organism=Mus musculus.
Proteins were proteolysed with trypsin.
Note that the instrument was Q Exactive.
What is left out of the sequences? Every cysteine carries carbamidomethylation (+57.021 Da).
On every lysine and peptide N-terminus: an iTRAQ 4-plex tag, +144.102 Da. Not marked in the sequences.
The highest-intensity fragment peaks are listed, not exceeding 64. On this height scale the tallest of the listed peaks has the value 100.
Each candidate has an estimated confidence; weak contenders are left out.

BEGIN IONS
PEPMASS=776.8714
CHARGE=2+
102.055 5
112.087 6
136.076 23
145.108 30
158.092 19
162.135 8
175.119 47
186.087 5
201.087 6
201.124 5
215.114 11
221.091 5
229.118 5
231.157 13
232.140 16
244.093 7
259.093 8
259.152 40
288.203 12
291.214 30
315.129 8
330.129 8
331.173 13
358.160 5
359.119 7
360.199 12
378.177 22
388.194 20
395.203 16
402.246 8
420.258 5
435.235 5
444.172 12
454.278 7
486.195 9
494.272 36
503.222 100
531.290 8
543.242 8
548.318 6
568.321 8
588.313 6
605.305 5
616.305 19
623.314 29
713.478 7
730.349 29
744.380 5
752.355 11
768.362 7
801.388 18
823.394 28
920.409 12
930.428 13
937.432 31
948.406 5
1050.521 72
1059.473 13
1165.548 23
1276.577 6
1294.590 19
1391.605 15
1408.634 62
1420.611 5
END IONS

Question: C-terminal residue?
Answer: The residue is arginine (R).

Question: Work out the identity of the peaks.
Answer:
| m/z | ion |
|---|---|
| 503.22 | b3 |
| 1050.52 | y9 |
| 175.12 | y1 |
| 259.15 | b1 |
| 494.27 | y4 |
| 937.43 | y8 |
| 145.11 | cleaved tag |
| 730.35 | b5 |
| 623.31 | y5 |
| 823.39 | y7 |
| 1165.55 | y10 |
| 136.08 | imm Y |
| 378.18 | y3-NH3 |
| 388.19 | b2 |
| 616.31 | b4 |
| 158.09 | y1-NH3 |
| 1294.59 | y11 |
| 801.39 | b6 |
| 232.14 | y2 |
| 395.20 | y3 |
| 1059.47 | b8 |
| 231.16 | a1 |
| 930.43 | b7 |
| 920.41 | y8-NH3 |
| 444.17 | int NAEE |
| 360.20 | a2 |
| 752.36 | y6 |
| 215.11 | y2-NH3 |
| 486.20 | b3-NH3 |
| 330.13 | int AEE |
| 315.13 | int NAE |
| 259.09 | int EE |
| 768.36 | precursor-NH3++ |
| 112.09 | imm R-NH3 |
| 588.31 | a4 |
| 1276.58 | y11-H2O |
| 201.09 | int AE |
| 605.31 | y5-H2O |
| 102.06 | imm E |
| 186.09 | int NA |
| 201.12 | int DL-CO |
| 221.09 | int YG |
| 358.16 | int EDL |
| 229.12 | int DL |

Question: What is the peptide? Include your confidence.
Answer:
* NEDLNAEEVYGR: 99%